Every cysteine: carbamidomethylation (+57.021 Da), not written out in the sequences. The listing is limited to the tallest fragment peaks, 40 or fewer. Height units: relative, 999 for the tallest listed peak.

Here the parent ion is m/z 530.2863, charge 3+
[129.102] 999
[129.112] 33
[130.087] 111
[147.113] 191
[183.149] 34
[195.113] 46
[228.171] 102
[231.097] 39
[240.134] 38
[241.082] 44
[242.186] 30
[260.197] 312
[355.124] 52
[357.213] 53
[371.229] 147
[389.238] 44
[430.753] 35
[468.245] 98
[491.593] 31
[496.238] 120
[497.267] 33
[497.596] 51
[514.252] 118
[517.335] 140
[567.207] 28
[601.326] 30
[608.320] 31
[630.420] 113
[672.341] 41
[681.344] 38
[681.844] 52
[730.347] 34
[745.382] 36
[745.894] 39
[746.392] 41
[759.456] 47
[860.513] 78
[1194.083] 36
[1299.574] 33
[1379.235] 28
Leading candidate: VKEENETEIKEIK, probability 0.99
Modified residues: none | Chemical formula: C68H117N17O26 | Monoisotopic mass: 1587.8356 Da | Share of listed intensity explained: 75% | Protein match: AT-rich interactive domain-containing protein 4B (ARID4B, Q4LE39) | Protein positions: 428-440 | Measured neutral mass: 1587.837 Da
Peak annotations: y1-H2O = 129.102; y1-NH3 = 130.087; y1 = 147.113; b2 = 228.171; ET internal = 231.097; y2-H2O = 242.186; y2 = 260.197; b3 = 357.213; y3-H2O = 371.229; y3 = 389.238; y7++ = 430.753; b4-H2O = 468.245; y4 = 517.335; y5 = 630.420; y11-H2O++ = 672.341; y11++ = 681.344; y11++ M+1 = 681.844; y12++ = 745.382; y6 = 759.456; y7 = 860.513

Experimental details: Sample organism: Homo sapiens. The digesting enzyme was trypsin. Peptides were fragmented with HCD.